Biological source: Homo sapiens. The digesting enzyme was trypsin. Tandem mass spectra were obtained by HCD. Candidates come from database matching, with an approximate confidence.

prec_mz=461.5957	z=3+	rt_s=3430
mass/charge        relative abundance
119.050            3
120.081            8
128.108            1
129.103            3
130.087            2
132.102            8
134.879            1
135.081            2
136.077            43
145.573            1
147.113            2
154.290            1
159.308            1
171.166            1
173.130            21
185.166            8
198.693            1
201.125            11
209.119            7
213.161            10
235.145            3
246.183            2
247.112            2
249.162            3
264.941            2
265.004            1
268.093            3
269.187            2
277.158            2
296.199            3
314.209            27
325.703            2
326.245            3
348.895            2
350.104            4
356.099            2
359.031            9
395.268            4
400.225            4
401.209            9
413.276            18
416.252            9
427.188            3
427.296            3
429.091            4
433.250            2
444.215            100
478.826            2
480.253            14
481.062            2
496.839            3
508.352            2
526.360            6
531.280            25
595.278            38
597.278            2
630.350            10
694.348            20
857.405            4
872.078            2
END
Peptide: SLLVLYVDSM(ox)VK
Conf.: very high, 99%
Modified residues: oxidation on M10; Chemical formula: C63H107N13O19S; Error: +9.1 ppm; Matched intensity: 60%; Cleavages seen: 9 of 11; Stretches of unproven order: S1-L2, S9-M10
Marked peaks: y1 at 147.113 | y2 at 246.183 | y4 at 480.253 | y5 at 595.278 | y6 at 694.348 | y7 at 857.405 | b2 at 201.125 | b3 at 314.209 | b4 at 413.276 | b5 at 526.360 | y1-H2O at 129.103 | y1-NH3 at 130.087 | y4-CH4SO at 416.252 | y5-CH4SO at 531.280 | y6-CH4SO at 630.350 | b3-H2O at 296.199 | b4-H2O at 395.268 | b5-H2O at 508.352 | a2 at 173.130 | internal LV-CO at 185.166 | internal LV at 213.161 | internal M(ox)V at 247.112 | internal LY-CO at 249.162 | internal LY at 277.158 | internal LLV at 326.245 | internal DSM(ox) at 350.104 | immonium Y at 136.077